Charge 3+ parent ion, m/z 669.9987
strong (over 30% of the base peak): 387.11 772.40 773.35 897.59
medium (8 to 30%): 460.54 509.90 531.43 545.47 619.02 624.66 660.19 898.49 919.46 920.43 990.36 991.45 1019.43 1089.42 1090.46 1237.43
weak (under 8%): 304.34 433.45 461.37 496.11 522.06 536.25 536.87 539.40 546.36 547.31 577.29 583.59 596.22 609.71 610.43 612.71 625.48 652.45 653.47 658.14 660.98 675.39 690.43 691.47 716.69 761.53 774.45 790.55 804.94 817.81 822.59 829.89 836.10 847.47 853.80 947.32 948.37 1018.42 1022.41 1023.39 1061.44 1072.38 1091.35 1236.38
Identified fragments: y6 772.40 | y6^2 387.11 | y7 +F 919.46 | y8 +A 990.36 | y9 +A 1061.44 | y9^2 531.43 | y10^2 +W 624.66 | y11^2 +A 660.19 | y15^2 897.59 | b5 577.29 | b8 +LAW 947.32 | b9 +A 1018.42 | b9^2 509.90 | b10 +A 1089.42 | b10^2 545.47 | b11^2 +F 619.02 | b10-NH3 1072.38 | b11-H2O^2 609.71 | y6 iso1 773.35 | y7 iso1 920.43 | y8 iso1 991.45 | b10 iso1 1090.46
What it could be:
* DVTNFLAWAAFPELEER (very high)
Elemental formula: C93H134N22O28
Calculated monoisotopic mass: 2006.9738 Da
Share of listed intensity explained: 67%
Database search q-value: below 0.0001
Measured neutral mass: 2006.974 Da

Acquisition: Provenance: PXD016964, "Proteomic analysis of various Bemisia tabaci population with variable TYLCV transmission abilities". This one is from Bemisia tabaci. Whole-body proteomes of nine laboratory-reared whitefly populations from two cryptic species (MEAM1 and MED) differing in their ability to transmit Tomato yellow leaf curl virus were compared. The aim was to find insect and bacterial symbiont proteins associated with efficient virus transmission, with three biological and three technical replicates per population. Experimental condition: material: whole adult insects; medium: cotton seedlings. Protease for the digest: trypsin. Data acquired on LTQ Orbitrap Velos. Fragment masses are of low resolution, good to about 0.5 m/z.